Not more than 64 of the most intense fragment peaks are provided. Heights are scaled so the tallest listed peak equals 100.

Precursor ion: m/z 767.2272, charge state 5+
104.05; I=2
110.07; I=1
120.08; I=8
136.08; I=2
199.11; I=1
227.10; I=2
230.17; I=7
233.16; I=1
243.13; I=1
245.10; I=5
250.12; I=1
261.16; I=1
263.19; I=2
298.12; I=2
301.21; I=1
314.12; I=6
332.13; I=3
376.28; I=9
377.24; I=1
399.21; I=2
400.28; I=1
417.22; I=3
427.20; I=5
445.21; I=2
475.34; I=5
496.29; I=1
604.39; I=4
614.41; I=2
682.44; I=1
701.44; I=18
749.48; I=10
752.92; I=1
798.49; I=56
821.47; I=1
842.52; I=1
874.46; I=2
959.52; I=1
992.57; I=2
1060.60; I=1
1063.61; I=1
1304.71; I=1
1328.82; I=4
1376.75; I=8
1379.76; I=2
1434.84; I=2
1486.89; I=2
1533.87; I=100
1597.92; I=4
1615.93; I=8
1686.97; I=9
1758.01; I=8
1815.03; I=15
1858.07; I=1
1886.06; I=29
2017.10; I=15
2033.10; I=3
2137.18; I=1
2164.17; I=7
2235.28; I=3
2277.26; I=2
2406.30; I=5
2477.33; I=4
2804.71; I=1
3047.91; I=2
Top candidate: (tmt)-AVLTIDEK(tmt)GTEAAGAMFLEAIPM(ox)SIPPEVK(tmt)
P(correct): 0.99
Formula: C164[13C]12H290N35[15N]3O51S2; Theoretical neutral mass: 3831.1022 Da; Error: -0.7 ppm; Share of listed intensity explained: 60%; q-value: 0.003; Protein's organism: Homo sapiens; Observed mass: 3831.100 Da; Residues whose order the peaks leave open: L3-T4, I5-D6, E7-K8, G9-T10, I21-I25
Peak assignments: 376.28 [y1 +K(tmt)]; 475.34 [y2 +V]; 604.39 [y3 +E]; 701.44 [y4 +P]; 798.49 [y5 +P]; 301.21 [b1 +(tmt)-A]; 400.28 [b2 +V]; 614.41 [b4 +LT]; 842.52 [b6 +ID]; 1328.82 [b8 +EK(tmt)]; 1486.89 [b10 +GT]; 1615.93 [b11 +E]; 1686.97 [b12 +A]; 1758.01 [b13 +A]; 1815.03 [b14 +G]; 1886.06 [b15 +A]; 2017.10 [b16 +M]; 2164.17 [b17 +F]; 2277.26 [b18 +L]; 2406.30 [b19 +E]; 2477.33 [b20 +A]; 1597.92 [b11-H2O]; 1858.07 [a15]; 199.11 [internal PE-CO]; 227.10 [internal PE]; 233.16 [internal FL-CO]; 243.13 [internal LE]; 245.10 [internal PM(ox)]; 261.16 [internal FL]; 314.12 [internal PM(ox)S-H2O]; 332.13 [internal PM(ox)S]; 445.21 [internal IPM(ox)S]; 104.05 [imm(M)]; 120.08 [imm(F)]; 230.17 [cleaved tag]

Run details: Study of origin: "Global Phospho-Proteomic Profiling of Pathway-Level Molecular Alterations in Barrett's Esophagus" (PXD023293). The sample was prepared from Homo sapiens. Recorded for this sample: material: esophageal biopsy; multiplexed: Barrett's esophagus, paired adjacent normal and non-Barrett's control biopsies. enzyme=trypsin. What were the spectra measured on? Q Exactive HF-X. Fragment m/z values are singly charged equivalents where a charge could be assigned, and as recorded otherwise.